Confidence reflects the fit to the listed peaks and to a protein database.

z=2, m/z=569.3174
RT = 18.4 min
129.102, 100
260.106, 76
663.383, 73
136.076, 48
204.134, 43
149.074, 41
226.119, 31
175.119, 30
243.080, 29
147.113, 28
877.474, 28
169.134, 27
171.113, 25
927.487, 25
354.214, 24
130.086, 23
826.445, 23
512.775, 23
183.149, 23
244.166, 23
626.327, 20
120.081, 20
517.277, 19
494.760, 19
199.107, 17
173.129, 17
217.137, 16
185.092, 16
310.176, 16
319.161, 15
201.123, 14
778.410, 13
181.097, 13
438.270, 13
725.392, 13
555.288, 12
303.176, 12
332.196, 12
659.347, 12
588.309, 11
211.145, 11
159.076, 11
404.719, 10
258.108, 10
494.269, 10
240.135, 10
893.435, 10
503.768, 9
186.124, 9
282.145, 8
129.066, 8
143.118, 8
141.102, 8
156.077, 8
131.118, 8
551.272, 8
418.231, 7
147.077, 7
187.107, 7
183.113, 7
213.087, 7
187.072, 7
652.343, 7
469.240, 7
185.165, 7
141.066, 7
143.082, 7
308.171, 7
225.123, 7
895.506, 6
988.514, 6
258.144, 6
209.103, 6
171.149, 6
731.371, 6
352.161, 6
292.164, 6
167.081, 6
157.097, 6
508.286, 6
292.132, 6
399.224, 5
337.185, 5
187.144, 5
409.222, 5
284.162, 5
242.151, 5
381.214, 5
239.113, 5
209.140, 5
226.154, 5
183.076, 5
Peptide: LPTTVAHVDGK
Confidence in the match: confident, 99%
Close rivals: n/a
PTMs: none | Formula: C50H84N14O16 | Calculated monoisotopic mass: 1136.6190 Da | Error: +1.1 ppm | Explained intensity: 30% | Protein: Glutathione S-transferase kappa 1 (Gstk1, Q9DCM2) | Protein positions: 183-193 | Protein's organism: Mus musculus | Peptide ends: one end was not made by the enzyme | Order taken from the database: none
Fragment annotation: {"147.113": "y1", "204.134": "y2", "319.161": "y3", "418.231": "y4", "555.288": "y5", "626.327": "y6", "725.392": "y7", "826.445": "y8", "927.487": "y9", "512.775": "y10^2", "211.145": "b2", "129.102": "y1-H2O", "130.086": "y1-NH3", "186.124": "y2-H2O", "187.107": "y2-NH3", "404.719": "y8-H2O^2", "503.768": "y10-H2O^2", "183.149": "a2", "308.171": "internal-VAH", "352.161": "internal-HVD", "399.224": "internal-PTTV", "409.222": "internal-TVAH"}

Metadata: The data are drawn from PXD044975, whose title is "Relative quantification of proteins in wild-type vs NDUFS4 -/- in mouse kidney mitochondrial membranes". The sample is from Mus musculus. The sample: material: kidney mitochondrial membranes; genotype: wild type; health: healthy; time: age 4-5 weeks. The digesting enzyme was trypsin. The peptide ions were fragmented by HCD; the mass spectrometer was Q Exactive HF.